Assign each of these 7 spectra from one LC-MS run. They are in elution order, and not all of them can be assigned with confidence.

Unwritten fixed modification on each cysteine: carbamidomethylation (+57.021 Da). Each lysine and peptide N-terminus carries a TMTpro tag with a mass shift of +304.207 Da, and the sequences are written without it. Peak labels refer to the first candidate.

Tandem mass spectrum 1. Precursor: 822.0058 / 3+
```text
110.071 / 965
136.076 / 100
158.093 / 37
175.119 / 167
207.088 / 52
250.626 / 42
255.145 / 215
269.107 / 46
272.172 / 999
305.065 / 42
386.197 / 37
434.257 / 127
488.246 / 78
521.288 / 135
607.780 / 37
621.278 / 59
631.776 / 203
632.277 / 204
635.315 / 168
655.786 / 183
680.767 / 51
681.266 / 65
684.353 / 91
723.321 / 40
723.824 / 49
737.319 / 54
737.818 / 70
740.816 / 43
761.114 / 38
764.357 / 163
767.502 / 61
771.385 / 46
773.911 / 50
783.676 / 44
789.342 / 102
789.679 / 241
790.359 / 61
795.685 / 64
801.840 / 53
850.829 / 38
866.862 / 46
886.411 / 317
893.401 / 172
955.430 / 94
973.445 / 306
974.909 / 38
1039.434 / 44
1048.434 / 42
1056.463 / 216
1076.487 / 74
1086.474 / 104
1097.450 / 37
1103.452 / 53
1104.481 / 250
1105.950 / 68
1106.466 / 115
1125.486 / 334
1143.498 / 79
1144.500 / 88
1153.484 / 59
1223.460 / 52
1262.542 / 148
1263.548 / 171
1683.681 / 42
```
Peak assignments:
y1 +R	175.119
y2 +P	272.172
y4 +SE	488.246
y5 +F	635.315
y6 +E	764.357
y7 +E	893.401
y8 +Y	1056.463
y9 +S(+79.97)	1223.460
y10++ +H	680.767
b1 +E	434.257
b2 +S	521.288
b3 +Y	684.353
b4 +S	771.385
b5 +D	886.411
b6 +S	973.445
b7 +M	1104.481
b8++ +H	621.278
b11++ +S(+79.97)YE	850.829
y1-NH3	158.093
y2-NH3	255.145
y8-NH3	1039.434
y9-H3PO4	1125.486
y10-H3PO4	1262.542
y10-H3PO4++	631.776
y12-H3PO4++	740.816
b6-H2O	955.430
b7-H2O	1086.474
b9-H3PO4++	655.786
b10-H3PO4++	737.319
b11-H3PO4++	801.840
a7	1076.487
parent-H3PO4+++	789.342
MH internal	269.107
HS(+79.97) internal	305.065
immonium H	110.071
immonium Y	136.076
y10-H3PO4++ iso1	632.277
y10++ iso1	681.266
b10-H3PO4++ iso1	737.818
parent-H3PO4+++ iso1	789.679
y10-H3PO4 iso1	1263.548
Peptide: ESYSDSMHS(+79.97)YEEFSEPR
Est. probability: 0.99
Theoretical neutral mass: 2462.9898 Da
Intensity explained: 85%
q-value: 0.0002
From protein: Protein unc-13 homolog A (Unc13a, Q4KUS2)
Residues: 236-252
Protein's organism: Mus musculus
Precursor neutral mass: 2462.996 Da

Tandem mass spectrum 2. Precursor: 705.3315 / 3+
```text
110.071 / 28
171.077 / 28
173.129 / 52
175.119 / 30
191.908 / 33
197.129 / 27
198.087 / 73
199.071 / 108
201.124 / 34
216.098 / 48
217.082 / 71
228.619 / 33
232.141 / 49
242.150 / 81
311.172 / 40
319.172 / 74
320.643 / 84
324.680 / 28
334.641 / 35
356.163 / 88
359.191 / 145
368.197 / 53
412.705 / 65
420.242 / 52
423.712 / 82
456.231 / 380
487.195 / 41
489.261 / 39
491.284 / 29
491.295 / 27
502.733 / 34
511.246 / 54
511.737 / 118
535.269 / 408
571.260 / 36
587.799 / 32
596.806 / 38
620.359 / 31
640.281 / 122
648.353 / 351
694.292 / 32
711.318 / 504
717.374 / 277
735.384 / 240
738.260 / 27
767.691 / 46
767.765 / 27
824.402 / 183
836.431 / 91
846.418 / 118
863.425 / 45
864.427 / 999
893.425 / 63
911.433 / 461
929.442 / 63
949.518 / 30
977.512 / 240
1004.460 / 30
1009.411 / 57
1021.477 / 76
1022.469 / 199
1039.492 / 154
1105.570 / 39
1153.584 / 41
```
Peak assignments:
y1 +R	175.119
y2 +G	232.141
y3 +S	319.172
y4 +H	456.231
y4++	228.619
y5 +D	571.260
y6 +S(+79.97)	738.260
y9 +SLA	1009.411
b1 +D	420.242
b2 +D	535.269
b3 +I	648.353
b4 +S	735.384
b5 +E	864.427
b6 +I	977.512
b7 +Q	1105.570
y6-H3PO4	640.281
y6-H3PO4++	320.643
y7-H3PO4	711.318
y7-H3PO4++	356.163
y8-H3PO4	824.402
y8-H3PO4++	412.705
y9-H3PO4	911.433
y10-H3PO4	1039.492
b4-H2O	717.374
b5-H2O	846.418
a3	620.359
a5	836.431
a6	949.518
IS-CO internal	173.129
QS-H2O internal	198.087
SE-H2O internal	199.071
IS internal	201.124
QS internal	216.098
SE internal	217.082
IQ internal	242.150
immonium H	110.071
Peptide: DDISEIQSLAS(+79.97)DHSGR
Est. probability: 0.99
Theoretical neutral mass: 2112.9649 Da
Intensity explained: 79%
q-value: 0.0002
From protein: Tight junction protein 1 (Tjp1, P39447)
Residues: 287-302
Protein's organism: Mus musculus
Precursor neutral mass: 2112.973 Da

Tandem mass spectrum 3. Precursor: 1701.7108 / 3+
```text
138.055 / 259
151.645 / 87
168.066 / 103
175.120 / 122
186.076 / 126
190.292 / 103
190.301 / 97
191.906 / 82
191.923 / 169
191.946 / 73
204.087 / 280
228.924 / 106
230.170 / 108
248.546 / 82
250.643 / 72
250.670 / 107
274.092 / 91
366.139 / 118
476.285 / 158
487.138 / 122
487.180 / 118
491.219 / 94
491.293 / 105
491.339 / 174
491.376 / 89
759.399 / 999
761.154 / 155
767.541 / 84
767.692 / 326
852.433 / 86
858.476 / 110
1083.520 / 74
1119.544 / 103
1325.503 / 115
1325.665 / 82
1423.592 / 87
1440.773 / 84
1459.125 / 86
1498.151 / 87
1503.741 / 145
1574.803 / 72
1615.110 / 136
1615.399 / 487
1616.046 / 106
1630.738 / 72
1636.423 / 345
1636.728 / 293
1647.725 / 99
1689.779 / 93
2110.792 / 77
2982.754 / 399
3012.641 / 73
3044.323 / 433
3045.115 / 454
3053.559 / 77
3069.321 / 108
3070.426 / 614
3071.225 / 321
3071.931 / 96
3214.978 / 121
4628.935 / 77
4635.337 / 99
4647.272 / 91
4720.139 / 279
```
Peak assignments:
y1 +R	175.120
y4 +STL	476.285
y7 +PGE	759.399
y8 +V	858.476
y10 +M(+15.99)N	1119.544
y14	1503.741
y16 +GE	1689.779
y26++	1423.592
b8	1574.803
b9++ +E	852.433
Peptide: GEKEETEYEYS(+79.97)GS(+79.97)EEEDDSHGEEGEPSSIM(+15.99)NVPGESTLR
Est. probability: 0.25
Close rivals: GEKEETEYEY(+79.97)SGS(+79.97)EEEDDSHGEEGEPSSIM(+15.99)NVPGESTLR, probability 0.20; GEKEETEYEY(+79.97)S(+79.97)GSEEEDDSHGEEGEPSSIM(+15.99)NVPGESTLR, probability 0.15; GEKEETEYEYS(+79.97)GSEEEDDS(+79.97)HGEEGEPSSIM(+15.99)NVPGESTLR, probability 0.10
The doubt is over which residue is modified.
Precursor neutral mass: 5102.111 Da

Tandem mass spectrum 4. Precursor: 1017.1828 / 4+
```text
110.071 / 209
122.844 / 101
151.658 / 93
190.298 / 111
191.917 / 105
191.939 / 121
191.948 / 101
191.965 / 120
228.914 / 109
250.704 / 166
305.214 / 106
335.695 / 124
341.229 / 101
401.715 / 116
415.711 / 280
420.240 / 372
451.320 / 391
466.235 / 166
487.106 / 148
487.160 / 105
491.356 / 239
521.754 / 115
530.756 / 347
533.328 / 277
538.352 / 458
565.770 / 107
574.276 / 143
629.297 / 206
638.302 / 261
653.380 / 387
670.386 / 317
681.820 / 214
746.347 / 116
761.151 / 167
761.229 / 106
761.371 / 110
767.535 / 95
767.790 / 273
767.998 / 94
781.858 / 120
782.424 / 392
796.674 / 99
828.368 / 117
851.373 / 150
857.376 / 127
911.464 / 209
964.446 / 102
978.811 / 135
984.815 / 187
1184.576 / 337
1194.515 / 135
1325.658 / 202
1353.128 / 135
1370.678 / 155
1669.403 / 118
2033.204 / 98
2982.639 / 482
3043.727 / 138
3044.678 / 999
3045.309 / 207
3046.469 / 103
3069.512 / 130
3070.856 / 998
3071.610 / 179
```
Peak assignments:
y1 +K	451.320
y2 +S	538.352
y3 +D	653.380
y4 +E	782.424
y5 +E	911.464
b1 +D	420.240
b2 +L	533.328
b3 +H	670.386
b3++	335.695
b4++ +C	415.711
b5++ +T	466.235
b6++ +E	530.756
b7++ +S	574.276
b8++ +Q	638.302
b9++ +S	681.820
b10++ +E	746.347
b11++ +A	781.858
y8-H3PO4	1184.576
y10-H3PO4	1370.678
b6-H2O++	521.754
b8-H2O++	629.297
immonium H	110.071
intact tag	305.214
Peptide: DLHCTESQSEASTEEGHDS(+79.97)LSVGS(+79.97)FEEDSK
Est. probability: 0.40
Close rivals: DLHCTESQSEAS(+79.97)TEEGHDSLSVGS(+79.97)FEEDSK, probability 0.30; DLHCTESQSEAST(+79.97)EEGHDSLSVGS(+79.97)FEEDSK, probability 0.20
The doubt is over which residue is modified.
From protein: E3 ubiquitin-protein ligase HECTD1 (Hectd1, Q69ZR2)
Residues: 2300-2329
Protein's organism: Mus musculus
Precursor neutral mass: 4064.702 Da

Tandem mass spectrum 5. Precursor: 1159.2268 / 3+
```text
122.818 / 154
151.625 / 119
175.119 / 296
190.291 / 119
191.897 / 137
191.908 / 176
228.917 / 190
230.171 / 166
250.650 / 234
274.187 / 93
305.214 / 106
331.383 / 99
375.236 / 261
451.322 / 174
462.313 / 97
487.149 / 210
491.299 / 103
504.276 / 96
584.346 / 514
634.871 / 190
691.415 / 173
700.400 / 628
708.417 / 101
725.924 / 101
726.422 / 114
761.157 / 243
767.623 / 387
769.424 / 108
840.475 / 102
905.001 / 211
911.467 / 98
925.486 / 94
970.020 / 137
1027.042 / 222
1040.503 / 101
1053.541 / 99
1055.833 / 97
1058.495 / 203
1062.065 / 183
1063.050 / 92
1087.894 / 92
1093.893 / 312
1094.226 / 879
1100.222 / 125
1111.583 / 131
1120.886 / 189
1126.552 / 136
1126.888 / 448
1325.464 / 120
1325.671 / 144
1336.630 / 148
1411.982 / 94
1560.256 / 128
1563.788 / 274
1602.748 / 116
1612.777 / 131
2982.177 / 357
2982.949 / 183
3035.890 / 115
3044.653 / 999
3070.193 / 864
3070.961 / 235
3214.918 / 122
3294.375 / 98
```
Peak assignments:
y1 +R	175.119
y2 +V	274.187
y3 +T	375.236
y4 +E	504.276
y6 +PV	700.400
b3++ +SVK	462.313
b5++ +ED	584.346
b6++ +T	634.871
b7++ +L	691.415
y7-H3PO4	769.424
y9-H3PO4	1058.495
b8-H3PO4++	725.924
b11-H3PO4++	840.475
b12-H3PO4++	905.001
b15-H3PO4++	1062.065
parent-H3PO4+++	1126.552
intact tag	305.214
b8-H3PO4++ iso1	726.422
parent-H3PO4+++ iso1	1126.888
Peptide: SVKEDTLS(+79.97)TGAEENAVCES(+79.97)PVETVR
Est. probability: 0.85
Theoretical neutral mass: 3474.6124 Da
Intensity explained: 30%
From protein: Breast carcinoma-amplified sequence 1 homolog (Bcas1, Q80YN3)
Residues: 425-449
Protein's organism: Mus musculus
Precursor neutral mass: 3474.659 Da

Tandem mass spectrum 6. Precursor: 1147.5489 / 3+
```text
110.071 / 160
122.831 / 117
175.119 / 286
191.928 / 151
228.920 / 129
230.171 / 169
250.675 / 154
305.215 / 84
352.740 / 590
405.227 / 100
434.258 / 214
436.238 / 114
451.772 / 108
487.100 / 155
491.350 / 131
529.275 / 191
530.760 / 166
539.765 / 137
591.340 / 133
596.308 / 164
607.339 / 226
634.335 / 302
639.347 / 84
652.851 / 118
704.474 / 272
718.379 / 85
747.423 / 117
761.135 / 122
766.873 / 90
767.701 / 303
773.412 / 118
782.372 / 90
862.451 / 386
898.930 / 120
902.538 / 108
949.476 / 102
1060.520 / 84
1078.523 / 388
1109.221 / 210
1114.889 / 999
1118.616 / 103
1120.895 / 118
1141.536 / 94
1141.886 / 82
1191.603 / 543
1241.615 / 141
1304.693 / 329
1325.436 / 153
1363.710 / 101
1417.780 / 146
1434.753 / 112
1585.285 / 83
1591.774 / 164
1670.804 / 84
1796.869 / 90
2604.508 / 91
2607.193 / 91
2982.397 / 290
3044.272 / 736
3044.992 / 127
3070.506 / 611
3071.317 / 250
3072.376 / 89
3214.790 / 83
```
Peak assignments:
y1 +R	175.119
y3 +PK	704.474
y3++	352.740
y4++ +S(+79.97)	436.238
y11++	766.873
b1 +E	434.258
b3 +AE	634.335
b4 +L	747.423
b5 +D	862.451
b6 +S	949.476
b7 +E	1078.523
b8 +L	1191.603
b9 +I	1304.693
b10 +I	1417.780
y5-H3PO4	902.538
y5-H3PO4++	451.772
y7-H3PO4	1118.616
y10-H3PO4	1363.710
y11-H3PO4	1434.753
y14-H3PO4	1796.869
y14-H3PO4++	898.930
b7-H2O	1060.520
parent-H3PO4+++	1114.889
parent-H2O+++	1141.536
parent-NH3+++	1141.886
intact tag	305.215
Peptide: EAELDSELIIESCDASSASEES(+79.97)PKR
Est. probability: 0.99
Theoretical neutral mass: 3439.6199 Da
Intensity explained: 48%
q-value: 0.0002
From protein: Reticulon-1 (Rtn1, Q8K0T0)
Residues: 459-483
Protein's organism: Mus musculus
Precursor neutral mass: 3439.625 Da

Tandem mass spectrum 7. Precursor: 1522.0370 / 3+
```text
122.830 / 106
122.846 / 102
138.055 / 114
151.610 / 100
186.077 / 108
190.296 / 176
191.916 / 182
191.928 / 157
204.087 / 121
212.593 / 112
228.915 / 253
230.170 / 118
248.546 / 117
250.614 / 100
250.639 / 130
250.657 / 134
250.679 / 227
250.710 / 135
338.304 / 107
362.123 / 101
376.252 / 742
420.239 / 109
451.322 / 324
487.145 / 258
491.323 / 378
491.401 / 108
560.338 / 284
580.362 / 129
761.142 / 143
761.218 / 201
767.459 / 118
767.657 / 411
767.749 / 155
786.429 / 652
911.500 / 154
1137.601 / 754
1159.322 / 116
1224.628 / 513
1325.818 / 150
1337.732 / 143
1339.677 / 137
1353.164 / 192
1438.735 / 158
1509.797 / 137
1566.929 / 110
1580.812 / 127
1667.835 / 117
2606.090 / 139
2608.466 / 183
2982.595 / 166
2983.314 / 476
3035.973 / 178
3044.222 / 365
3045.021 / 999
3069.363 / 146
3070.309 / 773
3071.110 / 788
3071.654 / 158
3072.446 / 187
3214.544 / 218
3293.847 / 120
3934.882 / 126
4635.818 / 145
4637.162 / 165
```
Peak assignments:
y1 +K	451.322
y2 +E	580.362
y5 +TTE	911.500
y7 +PE	1137.601
y8 +S	1224.628
y9 +L	1337.732
b1 +A	376.252
b3 +PS	560.338
b5 +PE	786.429
b10	1339.677
b11 +V	1438.735
b12 +A	1509.797
b13 +A	1580.812
Peptide: APSPEPPTEEVAAETNS(+79.97)T(+79.97)PDDLEAQDALSPETTEEK
Est. probability: 0.50
Close rivals: APSPEPPTEEVAAET(+79.97)NST(+79.97)PDDLEAQDALSPETTEEK, probability 0.25; APSPEPPTEEVAAET(+79.97)NS(+79.97)TPDDLEAQDALSPETTEEK, probability 0.15
The doubt is over which residue is modified.
From protein: NCK-interacting protein with SH3 domain (Nckipsd, Q9ESJ4)
Residues: 258-293
Protein's organism: Mus musculus
Precursor neutral mass: 4563.089 Da

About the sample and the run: Derived from Mus musculus. Sample conditions: material: whole brain; time: postnatal day 21; extract: phosphopeptide immunoaffinity enrichment. The proteins underwent trypsin digestion. Note that the data were acquired on Orbitrap Fusion with HCD fragmentation.